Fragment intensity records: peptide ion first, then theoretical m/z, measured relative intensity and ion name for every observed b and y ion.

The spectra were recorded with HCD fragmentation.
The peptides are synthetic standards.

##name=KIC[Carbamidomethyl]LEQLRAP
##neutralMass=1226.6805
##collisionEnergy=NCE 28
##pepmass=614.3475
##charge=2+
n            Ion m/z      int          Annotation
1            116.071      709          y1
2            187.108      158          y2
3            242.186      279          b2
4            343.209      151          y3
5            456.293      105          y4
6            521.297      153          b8²⁺
7            550.300      93           y9²⁺
8            556.816      429          b9²⁺
9            584.352      240          y5
10           644.344      109          b5
11           713.394      309          y6
12           826.478      375          y7
13           986.509      1000         y8
14           1099.593     455          y9

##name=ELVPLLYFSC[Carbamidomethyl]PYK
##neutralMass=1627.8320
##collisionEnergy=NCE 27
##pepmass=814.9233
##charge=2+
n            Ion m/z      int          Annotation
1            147.113      20           y1
2            243.134      868          b2
3            310.176      7            y2
4            342.202      154          b3
5            407.229      89           y3
6            439.255      12           b4
7            539.257      5            y8²⁺
8            552.339      16           b5
9            567.260      69           y4
10           595.799      5            y9²⁺
11           644.326      994          y10²⁺
12           654.292      109          y5
13           665.423      32           b6
14           693.860      143          y11²⁺
15           801.360      221          y6
16           828.487      10           b7
17           964.423      393          y7
18           1077.507     320          y8
19           1190.591     77           y9
20           1287.644     1000         y10
21           1386.713     46           y11

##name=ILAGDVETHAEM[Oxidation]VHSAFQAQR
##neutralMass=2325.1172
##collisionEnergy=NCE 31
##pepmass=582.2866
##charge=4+
n            Ion m/z      int          Annotation
1            175.119      51           y1
2            227.175      253          b2
3            298.213      18           b3
4            303.178      8            y2
5            374.215      16           y3
6            472.738      65           y8²⁺
7            509.909      21           y13³⁺
8            522.273      13           y9²⁺
9            543.591      36           y14³⁺
10           586.606      27           y15³⁺
11           595.790      14           y10²⁺
12           619.628      85           y16³⁺
13           649.342      54           y5
14           657.971      49           y17³⁺
15           660.312      29           y11²⁺
16           676.978      241          y18³⁺
17           695.830      78           y12²⁺
18           700.657      1000         y19³⁺
19           718.009      6            b20³⁺
20           720.379      66           y6
21           738.352      243          y20³⁺
22           760.364      7            b14²⁺
23           764.360      108          y13²⁺
24           807.411      128          y7
25           814.884      92           y14²⁺
26           879.405      80           y15²⁺
27           928.939      17           y16²⁺
28           944.470      25           y8
29           986.453      8            y17²⁺
30           1014.963     23           y18²⁺
31           1043.538     7            y9
32           1050.482     9            y19²⁺

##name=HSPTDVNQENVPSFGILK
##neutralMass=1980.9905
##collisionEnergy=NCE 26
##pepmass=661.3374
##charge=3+
n            Ion m/z      int          Annotation
1            147.113      34           y1
2            225.098      80           b2
3            260.197      36           y2
4            319.151      55           b6²⁺
5            373.281      7            y3
6            376.172      57           b7²⁺
7            381.231      251          y7²⁺
8            423.199      29           b4
9            430.302      33           y4
10           430.766      21           y8²⁺
11           440.201      80           b8²⁺
12           504.723      98           b9²⁺
13           538.226      183          b5
14           561.744      59           b10²⁺
15           577.371      27           y5
16           611.278      211          b11²⁺
17           616.338      21           y11²⁺
18           637.294      251          b6
19           664.403      43           y6
20           673.359      9            y12²⁺
21           751.337      151          b7
22           761.456      1000         y7
23           860.524      78           y8
24           879.396      97           b8
25           974.567      204          y9
26           1008.438     61           b9
27           1103.609     72           y10
28           1122.481     120          b10
29           1221.549     68           b11
30           1231.668     8            y11

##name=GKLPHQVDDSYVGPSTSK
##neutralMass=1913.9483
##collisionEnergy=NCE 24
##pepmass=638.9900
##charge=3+
n            Ion m/z      int          Annotation
1            147.113      43           y1
2            186.124      169          b2
3            234.145      33           y2
4            260.142      17           y5²⁺
5            288.653      15           y6²⁺
6            299.208      87           b3
7            331.193      70           b6²⁺
8            335.193      25           y3
9            338.187      76           y7²⁺
10           380.727      58           b7²⁺
11           419.719      23           y8²⁺
12           438.240      99           b8²⁺
13           495.754      168          b9²⁺
14           519.277      260          y5
15           533.319      65           b5
16           539.270      183          b10²⁺
17           576.299      1000         y6
18           620.801      628          b11²⁺
19           661.378      21           b6
20           670.336      608          b12²⁺
21           675.367      623          y7
22           691.825      35           y13²⁺
23           698.846      224          b13²⁺
24           760.355      131          y14²⁺
25           760.446      33           b7
26           790.889      20           b15²⁺
27           808.881      352          y15²⁺
28           838.430      125          y8
29           865.423      268          y16²⁺
30           875.473      34           b8
31           925.463      99           y9
32           990.500      33           b9
33           1040.490     62           y10
34           1077.532     100          b10
35           1155.516     104          y11
36           1240.596     111          b11
37           1254.585     22           y12

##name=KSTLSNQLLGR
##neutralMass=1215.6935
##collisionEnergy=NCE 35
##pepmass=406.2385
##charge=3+
n            Ion m/z      int          Annotation
1            159.095      4            b3²⁺
2            173.116      17           y3²⁺
3            175.119      254          y1
4            216.134      40           b2
5            229.658      6            y4²⁺
6            232.140      430          y2
7            259.153      11           b5²⁺
8            316.174      28           b6²⁺
9            317.182      71           b3
10           345.224      1000         y3
11           380.203      10           b7²⁺
12           430.266      157          b4
13           458.309      365          y4
14           517.298      62           b5
15           586.367      51           y5
16           631.341      50           b6
17           700.410      11           y6
18           759.400      52           b7
19           787.442      7            y7
20           872.484      4            b8